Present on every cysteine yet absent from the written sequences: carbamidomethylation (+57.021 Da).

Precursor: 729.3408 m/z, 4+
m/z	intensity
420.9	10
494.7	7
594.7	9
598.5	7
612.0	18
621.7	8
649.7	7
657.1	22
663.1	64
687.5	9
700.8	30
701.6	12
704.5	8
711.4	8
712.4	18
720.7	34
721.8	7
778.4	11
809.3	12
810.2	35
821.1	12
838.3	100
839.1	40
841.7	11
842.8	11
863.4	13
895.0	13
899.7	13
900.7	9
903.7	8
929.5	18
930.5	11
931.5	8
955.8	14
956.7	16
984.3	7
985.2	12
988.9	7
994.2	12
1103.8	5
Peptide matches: {"YFKTEEMPTLGFAPDAEFPCIHGEK": "90%"}
PTMs: only the fixed ones | Error: -0.4 ppm | Intensity explained: 36% | Organism: Staphylococcus aureus | Precursor neutral mass: 2913.334 Da | Order not fixed by the main ion series: Y1-M7, P8-L10, F12-A13, P14-F18, P19-K25
Peak identities:
| m/z | ion |
|---|---|
| 420.9 | y7^2 |
| 663.1 | y18^3 |
| 700.8 | y12^2 |
| 809.3 | y14^2 |
| 838.3 | y15^2 |
| 929.5 | b7 |
| 930.5 | b7 isotope |

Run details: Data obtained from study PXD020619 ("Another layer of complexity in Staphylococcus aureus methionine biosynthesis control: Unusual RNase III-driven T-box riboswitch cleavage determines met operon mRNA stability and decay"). The material is from Staphylococcus aureus subsp. aureus str. Newman. The sample: strain: Newman; material: cells; medium: chemically defined medium without methionine; treatment: methionine addition after methionine deprivation; dose: 10 mM methionine. Protein cleavage by trypsin. Fragment masses are of low resolution, good to about 0.5 m/z.